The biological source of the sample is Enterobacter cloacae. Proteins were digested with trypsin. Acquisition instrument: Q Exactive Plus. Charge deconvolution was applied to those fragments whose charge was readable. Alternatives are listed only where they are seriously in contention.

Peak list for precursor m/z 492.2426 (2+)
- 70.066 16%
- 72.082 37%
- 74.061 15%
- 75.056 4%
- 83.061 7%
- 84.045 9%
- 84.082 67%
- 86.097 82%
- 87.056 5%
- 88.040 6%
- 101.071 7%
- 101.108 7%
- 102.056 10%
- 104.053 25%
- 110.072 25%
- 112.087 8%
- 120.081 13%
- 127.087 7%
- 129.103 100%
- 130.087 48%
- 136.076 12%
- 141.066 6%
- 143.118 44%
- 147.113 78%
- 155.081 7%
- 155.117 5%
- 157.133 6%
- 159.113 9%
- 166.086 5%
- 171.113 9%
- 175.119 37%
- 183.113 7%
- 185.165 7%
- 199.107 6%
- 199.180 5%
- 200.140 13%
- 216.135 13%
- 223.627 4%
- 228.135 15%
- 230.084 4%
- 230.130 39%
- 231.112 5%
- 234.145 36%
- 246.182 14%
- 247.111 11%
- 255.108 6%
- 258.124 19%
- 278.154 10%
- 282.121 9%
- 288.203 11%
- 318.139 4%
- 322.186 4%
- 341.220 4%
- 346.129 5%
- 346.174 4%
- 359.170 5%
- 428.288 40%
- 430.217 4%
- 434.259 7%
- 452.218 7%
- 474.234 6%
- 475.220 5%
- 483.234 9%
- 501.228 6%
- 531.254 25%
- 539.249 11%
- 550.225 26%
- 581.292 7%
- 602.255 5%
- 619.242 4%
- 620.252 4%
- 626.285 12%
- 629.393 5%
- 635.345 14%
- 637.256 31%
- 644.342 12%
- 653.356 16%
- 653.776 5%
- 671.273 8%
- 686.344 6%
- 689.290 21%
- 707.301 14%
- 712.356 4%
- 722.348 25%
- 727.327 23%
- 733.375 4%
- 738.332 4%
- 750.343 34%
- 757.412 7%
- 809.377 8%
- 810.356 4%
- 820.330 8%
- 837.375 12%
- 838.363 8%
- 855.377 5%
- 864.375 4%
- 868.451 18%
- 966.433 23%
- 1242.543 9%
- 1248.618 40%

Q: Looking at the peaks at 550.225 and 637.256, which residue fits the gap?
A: They sit 87.031 apart, and that matches serine (S) (residue mass 87.032).

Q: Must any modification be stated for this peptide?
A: No, none to report.

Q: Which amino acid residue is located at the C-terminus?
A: Lysine (K).

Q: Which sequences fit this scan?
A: DRYDSLSK - 99%

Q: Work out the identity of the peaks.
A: 147.113 -> y1, 234.145 -> y2, 434.259 -> y4, 712.356 -> y6, 868.451 -> y7, 550.225 -> b4, 637.256 -> b5, 750.343 -> b6, 837.375 -> b7, 129.103 -> y1-H2O, 130.087 -> y1-NH3, 216.135 -> y2-H2O, 255.108 -> b2-NH3, 619.242 -> b5-H2O, 88.040 -> a1, 722.348 -> a6, 809.377 -> a7, 483.234 -> precursor-H2O++, 84.082 -> imm(K-NH3), 86.097 -> imm(L/I), 101.108 -> imm(K), 112.087 -> imm(R-NH3), 136.076 -> imm(Y)